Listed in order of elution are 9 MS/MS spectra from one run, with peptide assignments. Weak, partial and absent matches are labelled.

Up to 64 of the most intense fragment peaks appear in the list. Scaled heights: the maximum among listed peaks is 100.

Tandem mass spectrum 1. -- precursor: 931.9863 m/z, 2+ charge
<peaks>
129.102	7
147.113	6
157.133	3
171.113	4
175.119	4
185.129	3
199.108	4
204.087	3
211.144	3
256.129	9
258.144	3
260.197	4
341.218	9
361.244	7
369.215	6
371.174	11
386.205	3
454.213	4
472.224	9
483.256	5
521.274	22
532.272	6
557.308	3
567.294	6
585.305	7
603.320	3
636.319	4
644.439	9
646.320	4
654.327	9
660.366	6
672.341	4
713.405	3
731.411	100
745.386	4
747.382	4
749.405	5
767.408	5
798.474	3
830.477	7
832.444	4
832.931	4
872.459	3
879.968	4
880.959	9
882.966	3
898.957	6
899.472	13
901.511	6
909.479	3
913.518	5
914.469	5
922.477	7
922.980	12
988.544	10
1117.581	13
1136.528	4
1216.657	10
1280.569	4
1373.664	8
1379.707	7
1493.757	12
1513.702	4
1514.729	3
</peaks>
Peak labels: [(147.113, "y1 +K"), (532.272, "y4 +EQQ"), (660.366, "y5 +K"), (830.477, "y7 +GL"), (901.511, "y8 +A"), (988.544, "y9 +S"), (1117.581, "y10 +E"), (1216.657, "y11 +V"), (1379.707, "y12 +Y"), (1493.757, "y13 +N"), (747.382, "y13²⁺"), (832.444, "y15²⁺ +GI"), (880.959, "y16²⁺ +P"), (199.108, "b2 +TP"), (256.129, "b3 +G"), (369.215, "b4 +I"), (483.256, "b5 +N"), (646.320, "b6 +Y"), (745.386, "b7 +V"), (129.102, "y1-H2O"), (258.144, "y2-NH3"), (386.205, "y3-NH3"), (171.113, "a2"), (341.218, "a4"), (922.477, "parent-H2O²⁺"), (922.980, "parent-NH3²⁺")]
Matches: {"TPGINYVESAGLKEQQK picked at isotope +1": "99%"}
Modified residues: none

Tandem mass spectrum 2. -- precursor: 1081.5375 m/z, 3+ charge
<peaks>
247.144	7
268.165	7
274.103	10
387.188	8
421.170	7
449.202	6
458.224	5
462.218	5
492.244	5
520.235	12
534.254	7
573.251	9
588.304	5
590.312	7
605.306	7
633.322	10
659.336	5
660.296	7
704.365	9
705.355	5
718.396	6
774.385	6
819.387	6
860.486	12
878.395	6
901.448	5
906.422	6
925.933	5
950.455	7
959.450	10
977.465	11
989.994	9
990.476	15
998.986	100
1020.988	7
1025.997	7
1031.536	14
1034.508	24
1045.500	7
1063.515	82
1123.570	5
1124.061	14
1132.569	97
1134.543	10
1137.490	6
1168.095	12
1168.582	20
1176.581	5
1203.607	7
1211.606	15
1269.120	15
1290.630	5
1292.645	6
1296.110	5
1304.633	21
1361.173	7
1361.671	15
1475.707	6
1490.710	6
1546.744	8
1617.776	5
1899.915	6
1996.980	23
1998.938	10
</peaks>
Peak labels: [(462.218, "y4"), (590.312, "y5 +K"), (718.396, "y6 +K"), (860.486, "y8 +AA"), (1176.581, "y11 +SND"), (1290.630, "y12 +N"), (1361.671, "y13 +A"), (1475.707, "y14 +N"), (1546.744, "y15 +A"), (1617.776, "y16 +A"), (1899.915, "y19 +PAN"), (950.455, "y19²⁺"), (1996.980, "y20 +P"), (998.986, "y20²⁺"), (1034.508, "y21²⁺ +A"), (1132.569, "y23²⁺ +PV"), (1168.095, "y24²⁺ +A"), (1211.606, "y25²⁺ +S"), (1269.120, "y26²⁺ +D"), (1304.633, "y27²⁺ +A"), (1361.173, "y28²⁺ +L"), (247.144, "b2 +FV"), (449.202, "b4 +SD"), (520.235, "b5 +A"), (633.322, "b6 +L"), (704.365, "b7 +A"), (819.387, "b8 +D"), (906.422, "b9 +S"), (977.465, "b10 +A"), (989.994, "y20-H2O²⁺"), (990.476, "y20-NH3²⁺"), (1025.997, "y21-NH3²⁺"), (1123.570, "y23-H2O²⁺"), (1124.061, "y23-NH3²⁺"), (1296.110, "y27-NH3²⁺"), (959.450, "b10-H2O"), (492.244, "a5"), (268.165, "APV internal"), (274.103, "SDA internal"), (387.188, "SDAL internal")]
Matches: {"FVSDALADSAPVAPPANAANANSNDAAKKDEAK picked at isotope +2": "99%"}
Modified residues: none

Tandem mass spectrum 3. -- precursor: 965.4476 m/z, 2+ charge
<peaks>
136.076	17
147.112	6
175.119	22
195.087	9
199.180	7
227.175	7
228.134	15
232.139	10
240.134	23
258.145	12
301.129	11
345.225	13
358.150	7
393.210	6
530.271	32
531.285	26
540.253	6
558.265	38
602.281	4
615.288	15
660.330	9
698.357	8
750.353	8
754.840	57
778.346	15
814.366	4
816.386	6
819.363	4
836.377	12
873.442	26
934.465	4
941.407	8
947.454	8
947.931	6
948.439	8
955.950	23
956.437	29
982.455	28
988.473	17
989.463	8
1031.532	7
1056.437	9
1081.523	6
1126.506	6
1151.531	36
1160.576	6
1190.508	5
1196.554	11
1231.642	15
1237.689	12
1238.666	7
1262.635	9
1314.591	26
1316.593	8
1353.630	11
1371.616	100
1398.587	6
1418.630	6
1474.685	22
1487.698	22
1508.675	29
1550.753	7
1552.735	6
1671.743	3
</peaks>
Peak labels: [(175.119, "y1 +R"), (232.139, "y2 +G"), (345.225, "y3 +I"), (531.285, "y5 +GE"), (660.330, "y6 +E"), (873.442, "y8 +NV"), (988.473, "y9 +D"), (1151.531, "y10 +Y"), (1314.591, "y11 +Y"), (1371.616, "y12 +G"), (1508.675, "y13 +H"), (754.840, "y13²⁺"), (1671.743, "y14 +Y"), (836.377, "y14²⁺"), (258.145, "b3 +GSL"), (558.265, "b5 +YH"), (615.288, "b6 +G"), (778.346, "b7 +Y"), (941.407, "b8 +Y"), (1056.437, "b9 +D"), (1398.587, "b12 +NVE"), (240.134, "b3-H2O"), (540.253, "b5-H2O"), (530.271, "a5"), (750.353, "a7"), (955.950, "parent-H2O²⁺"), (956.437, "parent-NH3²⁺"), (195.087, "HG internal"), (301.129, "YH internal"), (358.150, "YHG internal"), (136.076, "imm(Y)")]
Matches: {"GSLYHGYYDNVEGEIGR picked at isotope +1": "99%"}
Modified residues: none

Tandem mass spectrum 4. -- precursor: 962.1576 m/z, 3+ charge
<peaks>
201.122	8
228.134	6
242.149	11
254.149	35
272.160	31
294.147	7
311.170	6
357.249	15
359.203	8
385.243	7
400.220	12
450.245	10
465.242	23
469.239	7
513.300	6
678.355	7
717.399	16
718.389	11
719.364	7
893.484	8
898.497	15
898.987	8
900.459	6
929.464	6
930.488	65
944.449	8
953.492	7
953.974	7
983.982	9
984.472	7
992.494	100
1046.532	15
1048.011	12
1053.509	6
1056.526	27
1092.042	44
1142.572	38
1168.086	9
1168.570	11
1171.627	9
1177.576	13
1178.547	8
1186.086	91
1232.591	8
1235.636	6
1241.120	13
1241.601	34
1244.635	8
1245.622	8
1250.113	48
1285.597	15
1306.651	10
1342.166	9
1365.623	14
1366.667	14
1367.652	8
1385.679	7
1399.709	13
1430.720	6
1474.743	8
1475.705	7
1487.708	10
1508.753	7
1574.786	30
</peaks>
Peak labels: [(717.399, "y6"), (359.203, "y6²⁺"), (929.464, "y8 +PD"), (465.242, "y8²⁺"), (1474.743, "y14"), (992.494, "y19²⁺"), (1056.526, "y20²⁺ +Q"), (1092.042, "y21²⁺ +A"), (1142.572, "y22²⁺ +T"), (1186.086, "y23²⁺ +S"), (1250.113, "y24²⁺ +Q"), (1306.651, "y25²⁺ +L"), (1342.166, "y26²⁺ +A"), (1385.679, "y27²⁺ +S"), (201.122, "b2 +IS"), (272.160, "b3 +A"), (385.243, "b4 +L"), (513.300, "b5 +Q"), (983.982, "y19-NH3²⁺"), (1048.011, "y20-NH3²⁺"), (1177.576, "y23-NH3²⁺"), (1241.120, "y24-H2O²⁺"), (1241.601, "y24-NH3²⁺"), (254.149, "b3-H2O"), (357.249, "a4"), (228.134, "NL internal"), (242.149, "LQ internal"), (400.220, "SALQ internal")]
Matches: {"ISALQSTAQPANNLSNGSSIPDEGSLRR picked at isotope +1": "90%"}
Modified residues: none

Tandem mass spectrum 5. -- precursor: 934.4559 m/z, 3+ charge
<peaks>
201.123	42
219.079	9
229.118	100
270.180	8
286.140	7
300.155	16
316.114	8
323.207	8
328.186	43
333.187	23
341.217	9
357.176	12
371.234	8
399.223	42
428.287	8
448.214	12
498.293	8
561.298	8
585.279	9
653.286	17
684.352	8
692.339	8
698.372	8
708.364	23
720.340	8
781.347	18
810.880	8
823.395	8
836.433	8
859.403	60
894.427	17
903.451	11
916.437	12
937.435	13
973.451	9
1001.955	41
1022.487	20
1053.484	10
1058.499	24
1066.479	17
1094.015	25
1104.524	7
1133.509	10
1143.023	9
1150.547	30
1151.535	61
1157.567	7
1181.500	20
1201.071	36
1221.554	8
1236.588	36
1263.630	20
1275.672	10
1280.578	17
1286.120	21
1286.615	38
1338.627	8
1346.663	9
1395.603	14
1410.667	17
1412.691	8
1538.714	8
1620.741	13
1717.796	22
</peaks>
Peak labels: [(333.187, "y3 +ASR"), (448.214, "y4 +D"), (561.298, "y5 +I"), (708.364, "y6 +F"), (823.395, "y7 +D"), (937.435, "y8 +N"), (1066.479, "y9 +E"), (1181.500, "y10 +D"), (1280.578, "y11 +V"), (1395.603, "y12 +D"), (1620.741, "y14 +PK"), (810.880, "y14²⁺"), (1717.796, "y15 +P"), (859.403, "y15²⁺"), (916.437, "y16²⁺ +N"), (973.451, "y17²⁺ +N"), (1001.955, "y18²⁺ +G"), (1058.499, "y19²⁺ +L"), (1094.015, "y20²⁺ +A"), (1151.535, "y21²⁺ +D"), (1201.071, "y22²⁺ +V"), (1236.588, "y23²⁺ +A"), (1286.120, "y24²⁺ +V"), (229.118, "b2 +VE"), (328.186, "b3 +V"), (399.223, "b4 +A"), (498.293, "b5 +V"), (684.352, "b7 +DA"), (1143.023, "y21-NH3²⁺"), (201.123, "a2"), (270.180, "VAV internal"), (286.140, "AVD internal"), (300.155, "EVA internal"), (323.207, "PPK internal"), (357.176, "AVDA internal"), (1286.615, "y24²⁺ iso1")]
Matches: {"VEVAVDALGNNPPKDVDENDFIDASR picked at isotope +2": "99%"}
Modified residues: none

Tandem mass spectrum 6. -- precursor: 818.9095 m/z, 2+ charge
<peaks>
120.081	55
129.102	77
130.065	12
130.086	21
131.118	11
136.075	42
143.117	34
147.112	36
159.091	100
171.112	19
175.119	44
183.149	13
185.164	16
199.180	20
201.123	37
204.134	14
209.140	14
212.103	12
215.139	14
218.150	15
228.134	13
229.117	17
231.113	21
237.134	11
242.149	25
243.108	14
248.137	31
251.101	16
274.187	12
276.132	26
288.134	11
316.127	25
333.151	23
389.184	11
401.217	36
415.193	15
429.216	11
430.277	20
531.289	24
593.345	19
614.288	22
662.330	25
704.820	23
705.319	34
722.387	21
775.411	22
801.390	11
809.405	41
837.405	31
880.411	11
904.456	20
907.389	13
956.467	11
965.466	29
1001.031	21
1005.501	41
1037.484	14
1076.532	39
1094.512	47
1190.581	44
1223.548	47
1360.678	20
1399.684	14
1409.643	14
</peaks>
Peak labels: [(147.112, "y1 +K"), (218.150, "y2 +A"), (531.289, "y5 +NQA"), (662.330, "y6 +M"), (775.411, "y7 +L"), (904.456, "y8 +E"), (1005.501, "y9 +T"), (1076.532, "y10 +A"), (1190.581, "y11 +N"), (1360.678, "y13 +GI"), (276.132, "b2 +QF"), (333.151, "b3 +G"), (129.102, "y1-H2O"), (130.086, "y1-NH3"), (201.123, "y2-NH3"), (316.127, "b3-NH3"), (429.216, "b4-NH3"), (614.288, "b6-NH3"), (956.467, "b9-H2O"), (248.137, "a2"), (809.405, "parent-H2O²⁺"), (120.081, "imm(F)")]
Matches: {"QFGINATELMNQAAK picked at isotope +1": "99%"}
Modified residues: none

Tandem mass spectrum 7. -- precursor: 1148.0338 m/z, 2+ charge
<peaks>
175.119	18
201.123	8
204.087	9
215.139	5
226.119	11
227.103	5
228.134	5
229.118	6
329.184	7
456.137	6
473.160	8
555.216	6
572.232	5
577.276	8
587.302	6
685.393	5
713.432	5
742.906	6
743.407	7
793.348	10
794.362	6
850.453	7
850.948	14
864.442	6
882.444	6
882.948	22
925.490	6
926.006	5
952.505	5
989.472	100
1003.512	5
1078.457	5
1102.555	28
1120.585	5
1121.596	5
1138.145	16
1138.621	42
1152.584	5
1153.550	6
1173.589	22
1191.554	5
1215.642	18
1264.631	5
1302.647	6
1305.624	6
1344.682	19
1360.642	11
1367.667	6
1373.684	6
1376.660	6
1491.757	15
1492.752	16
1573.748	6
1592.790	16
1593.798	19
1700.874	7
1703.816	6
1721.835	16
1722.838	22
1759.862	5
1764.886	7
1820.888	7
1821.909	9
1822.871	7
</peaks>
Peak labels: [(175.119, "y1 +R"), (577.276, "y4 +C(+57.02)LE"), (793.348, "y6 +SE"), (989.472, "y8 +PV"), (1102.555, "y9 +L"), (1215.642, "y10 +L"), (1344.682, "y11 +E"), (1491.757, "y12 +F"), (1592.790, "y13 +T"), (1721.835, "y14 +E"), (1820.888, "y15 +V"), (473.160, "b5"), (572.232, "b6 +V"), (1703.816, "y14-H2O"), (456.137, "b5-NH3"), (1492.752, "y12 iso1"), (1593.798, "y13 iso1"), (1722.838, "y14 iso1")]
Matches: {"NGDGEVETFELLPVSEC(+57.02)LER picked at isotope +2": "98%"}
Modified residues: carbamidomethylation on C17

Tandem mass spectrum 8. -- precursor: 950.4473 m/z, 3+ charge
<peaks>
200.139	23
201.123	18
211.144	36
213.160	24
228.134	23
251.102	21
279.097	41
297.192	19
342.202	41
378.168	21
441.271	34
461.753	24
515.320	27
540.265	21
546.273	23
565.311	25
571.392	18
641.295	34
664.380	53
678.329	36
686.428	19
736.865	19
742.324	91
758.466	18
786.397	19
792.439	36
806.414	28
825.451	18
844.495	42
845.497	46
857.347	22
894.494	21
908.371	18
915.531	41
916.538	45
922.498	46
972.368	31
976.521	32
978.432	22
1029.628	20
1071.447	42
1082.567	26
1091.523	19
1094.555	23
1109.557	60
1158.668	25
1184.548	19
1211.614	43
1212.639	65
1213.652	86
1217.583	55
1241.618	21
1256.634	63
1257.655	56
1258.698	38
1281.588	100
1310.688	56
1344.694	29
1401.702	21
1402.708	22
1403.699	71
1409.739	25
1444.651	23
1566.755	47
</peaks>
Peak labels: [(742.324, "y6"), (857.347, "y7 +D"), (972.368, "y8 +D"), (1071.447, "y9 +V"), (1184.548, "y10 +L"), (1281.588, "y11 +P"), (641.295, "y11²⁺"), (1444.651, "y12 +Y"), (565.311, "b6"), (664.380, "b7 +V"), (792.439, "b8 +Q"), (1109.557, "b11 +TTD"), (1256.634, "b12 +F"), (1403.699, "b13 +F"), (1566.755, "b14 +Y"), (678.329, "y6-CH4SO"), (1217.583, "y11-CH4SO"), (976.521, "b10-H2O"), (546.273, "b11-H2O²⁺"), (228.134, "GGL internal"), (540.265, "PLVDD internal")]
Matches: {"HGGLSLVQTTDFFYPLVDDPYMM(+15.99)GK picked at isotope +2": "50%", "HGGLSLVQTTDFFYPLVDDPYM(+15.99)MGK picked at isotope +2": "50%"}

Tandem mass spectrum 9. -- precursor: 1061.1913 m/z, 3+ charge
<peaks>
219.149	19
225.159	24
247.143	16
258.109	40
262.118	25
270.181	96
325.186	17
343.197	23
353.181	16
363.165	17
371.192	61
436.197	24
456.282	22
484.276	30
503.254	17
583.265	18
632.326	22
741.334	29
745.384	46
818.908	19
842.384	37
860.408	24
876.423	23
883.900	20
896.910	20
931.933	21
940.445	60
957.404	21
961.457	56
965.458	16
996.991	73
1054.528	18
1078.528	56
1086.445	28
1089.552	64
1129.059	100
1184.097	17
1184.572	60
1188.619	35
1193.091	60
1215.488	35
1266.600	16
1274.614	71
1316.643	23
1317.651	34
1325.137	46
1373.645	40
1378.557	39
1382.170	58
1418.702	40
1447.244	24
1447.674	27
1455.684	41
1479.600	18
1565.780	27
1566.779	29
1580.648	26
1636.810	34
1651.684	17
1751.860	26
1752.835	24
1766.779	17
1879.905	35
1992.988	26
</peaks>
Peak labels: [(503.254, "y4"), (745.384, "y6 +LE"), (860.408, "y7 +D"), (961.457, "y8 +T"), (1089.552, "y9 +K"), (1188.619, "y10 +V"), (1317.651, "y11 +E"), (1418.702, "y12 +T"), (1565.780, "y13 +F"), (1636.810, "y14 +A"), (818.908, "y14²⁺"), (1751.860, "y15 +D"), (876.423, "y15²⁺"), (1879.905, "y16 +Q"), (940.445, "y16²⁺"), (1992.988, "y17 +L"), (996.991, "y17²⁺"), (1078.528, "y18²⁺ +Y"), (1129.059, "y19²⁺ +T"), (1193.091, "y20²⁺ +Q"), (1325.137, "y22²⁺ +TY"), (1382.170, "y23²⁺ +N"), (1455.684, "y24²⁺ +F"), (270.181, "b3 +AVV"), (1274.614, "b22²⁺"), (842.384, "y7-H2O"), (931.933, "y16-NH3²⁺"), (1184.572, "y20-NH3²⁺"), (1316.643, "y22-NH3²⁺"), (1373.645, "y23-NH3²⁺"), (1054.528, "parent-H2O³⁺"), (219.149, "VF-CO internal"), (247.143, "VF internal"), (258.109, "EQ internal"), (262.118, "FN internal"), (353.181, "LEQ-H2O internal"), (363.165, "FNT internal"), (371.192, "LEQ internal"), (1566.779, "y13 iso1")]
Matches: {"AVVFNTYQTYLQDAFTEVKTDLEQAER picked at isotope +2": "98%"}
Modified residues: none

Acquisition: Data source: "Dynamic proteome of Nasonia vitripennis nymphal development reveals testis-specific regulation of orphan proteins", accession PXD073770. Sample source (organism): Nasonia vitripennis. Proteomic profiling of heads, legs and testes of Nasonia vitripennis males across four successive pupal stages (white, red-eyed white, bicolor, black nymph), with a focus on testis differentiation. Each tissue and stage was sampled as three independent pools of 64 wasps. Peptides were generated by digestion with trypsin. Measurements were performed with Q Exactive HF as the instrument.